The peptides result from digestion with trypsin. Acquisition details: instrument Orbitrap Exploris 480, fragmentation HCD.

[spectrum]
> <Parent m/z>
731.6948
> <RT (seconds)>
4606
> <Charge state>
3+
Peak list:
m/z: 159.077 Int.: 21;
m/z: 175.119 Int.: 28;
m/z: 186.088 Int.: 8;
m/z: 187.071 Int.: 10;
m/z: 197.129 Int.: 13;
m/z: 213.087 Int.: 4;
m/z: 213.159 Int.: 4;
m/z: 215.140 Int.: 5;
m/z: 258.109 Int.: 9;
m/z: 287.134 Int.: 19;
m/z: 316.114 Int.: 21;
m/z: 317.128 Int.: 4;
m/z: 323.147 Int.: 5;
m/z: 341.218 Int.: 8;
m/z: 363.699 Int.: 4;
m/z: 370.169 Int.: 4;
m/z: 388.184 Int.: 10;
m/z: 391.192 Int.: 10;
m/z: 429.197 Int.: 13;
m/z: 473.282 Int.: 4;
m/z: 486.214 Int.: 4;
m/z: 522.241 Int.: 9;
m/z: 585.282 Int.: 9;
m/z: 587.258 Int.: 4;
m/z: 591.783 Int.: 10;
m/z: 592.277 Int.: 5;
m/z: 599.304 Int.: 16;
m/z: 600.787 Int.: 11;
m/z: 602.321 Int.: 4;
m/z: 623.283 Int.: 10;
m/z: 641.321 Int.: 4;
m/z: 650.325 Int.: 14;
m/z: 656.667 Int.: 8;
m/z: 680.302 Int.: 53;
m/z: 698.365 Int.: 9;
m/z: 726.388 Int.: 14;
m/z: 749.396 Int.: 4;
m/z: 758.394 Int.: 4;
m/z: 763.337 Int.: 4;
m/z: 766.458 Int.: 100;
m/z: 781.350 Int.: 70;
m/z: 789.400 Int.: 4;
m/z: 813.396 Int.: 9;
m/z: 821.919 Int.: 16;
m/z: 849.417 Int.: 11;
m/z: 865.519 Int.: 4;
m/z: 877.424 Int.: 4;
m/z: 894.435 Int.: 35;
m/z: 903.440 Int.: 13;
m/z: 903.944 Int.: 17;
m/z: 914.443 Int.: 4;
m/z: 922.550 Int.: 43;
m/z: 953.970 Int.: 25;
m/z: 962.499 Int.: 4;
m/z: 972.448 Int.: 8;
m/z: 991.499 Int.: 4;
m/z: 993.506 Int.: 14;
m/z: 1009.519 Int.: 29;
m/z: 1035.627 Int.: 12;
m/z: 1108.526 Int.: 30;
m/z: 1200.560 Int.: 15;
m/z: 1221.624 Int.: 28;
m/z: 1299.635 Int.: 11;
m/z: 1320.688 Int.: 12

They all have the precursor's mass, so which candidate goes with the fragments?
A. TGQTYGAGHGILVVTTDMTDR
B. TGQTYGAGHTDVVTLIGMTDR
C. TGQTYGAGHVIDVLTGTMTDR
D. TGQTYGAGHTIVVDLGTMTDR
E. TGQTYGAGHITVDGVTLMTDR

The answer is C, TGQTYGAGHVIDVLTGTMTDR.

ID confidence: confident
Identified fragments: {"175.119": "y1 +R", "391.192": "y3 +TD", "522.241": "y4 +M", "623.283": "y5 +T", "680.302": "y6 +G", "781.350": "y7 +T", "894.435": "y8 +L", "993.506": "y9 +V", "1108.526": "y10 +D", "1221.624": "y11 +I", "1320.688": "y12 +V", "821.919": "y16 2+", "903.440": "y17 2+ +Y", "953.970": "y18 2+ +T", "159.077": "b2 +TG", "287.134": "b3 +Q", "388.184": "b4 +T", "972.448": "b10", "1200.560": "b12 +ID", "600.787": "b12 2+", "1299.635": "b13 +V", "650.325": "b13 2+", "763.337": "y7-H2O", "877.424": "y8-NH3", "813.396": "y16-NH3 2+", "370.169": "b4-H2O", "591.783": "b12-H2O 2+", "592.277": "b12-NH3 2+", "641.321": "b13-H2O 2+", "186.088": "internal-GQ", "197.129": "internal-LT-H2O", "213.159": "internal-VI", "215.140": "internal-LT", "323.147": "internal-GAGH", "903.944": "y17 2+ 13C"}